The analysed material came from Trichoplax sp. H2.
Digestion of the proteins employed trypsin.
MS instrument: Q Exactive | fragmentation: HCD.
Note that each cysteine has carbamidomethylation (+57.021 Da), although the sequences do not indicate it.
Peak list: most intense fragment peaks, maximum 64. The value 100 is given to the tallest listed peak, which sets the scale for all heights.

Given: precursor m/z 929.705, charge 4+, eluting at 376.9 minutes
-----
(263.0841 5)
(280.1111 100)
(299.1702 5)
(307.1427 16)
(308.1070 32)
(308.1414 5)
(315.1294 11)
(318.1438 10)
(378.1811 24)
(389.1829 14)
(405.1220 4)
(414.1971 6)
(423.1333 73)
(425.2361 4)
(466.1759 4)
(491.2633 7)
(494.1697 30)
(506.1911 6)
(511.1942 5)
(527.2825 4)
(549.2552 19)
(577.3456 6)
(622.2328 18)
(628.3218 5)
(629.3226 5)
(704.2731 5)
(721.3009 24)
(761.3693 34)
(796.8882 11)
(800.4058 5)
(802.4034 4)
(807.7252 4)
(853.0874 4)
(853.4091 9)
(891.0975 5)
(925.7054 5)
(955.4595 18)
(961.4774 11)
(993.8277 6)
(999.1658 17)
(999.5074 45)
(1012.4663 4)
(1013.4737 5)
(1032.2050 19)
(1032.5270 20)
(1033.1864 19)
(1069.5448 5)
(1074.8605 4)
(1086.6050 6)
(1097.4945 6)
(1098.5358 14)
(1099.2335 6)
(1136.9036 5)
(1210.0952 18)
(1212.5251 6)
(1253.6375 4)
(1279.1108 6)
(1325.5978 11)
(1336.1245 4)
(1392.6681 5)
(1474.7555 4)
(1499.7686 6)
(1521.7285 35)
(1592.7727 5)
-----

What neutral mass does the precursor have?
Using (m/z − 1.00728) × 4, the mass is 3714.791 Da.

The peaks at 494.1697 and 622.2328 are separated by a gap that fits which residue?
Measured gap 128.0631 versus residue mass 128.0586: a match to glutamine (Q).

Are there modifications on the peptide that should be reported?
No modification to report.

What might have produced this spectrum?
{"CFDAQVIVLNHPGQINPGYAPVLDCHTAHIACK": "confident, 99%"}

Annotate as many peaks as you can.
307.14 is y2, 378.18 is y3, 491.26 is y4, 628.32 is y5, 800.41 is y7, 1097.49 is y9, 549.26 is y9 2+, 1212.53 is y10, 1325.60 is y11, 1521.73 is y13, 761.37 is y13 2+, 1592.77 is y14, 796.89 is y14 2+, 955.46 is y17 2+, 1012.47 is y18 2+, 1210.10 is y22 2+, 961.48 is y26 3+, 999.17 is y27 3+, 1032.21 is y28 3+, 1074.86 is y29 3+, 1136.90 is y31 3+, 308.11 is b2, 423.13 is b3, 494.17 is b4, 622.23 is b5, 721.30 is b6, 405.12 is b3-H2O, 704.27 is b6-NH3, 280.11 is a2, 466.18 is a4, 299.17 is internal-AQV, 315.13 is internal-DAQ, 318.14 is internal-PGY, 389.18 is internal-PGYA, 414.20 is internal-DAQV, 425.24 is internal-PVLD, 999.51 is y27 3+ M+1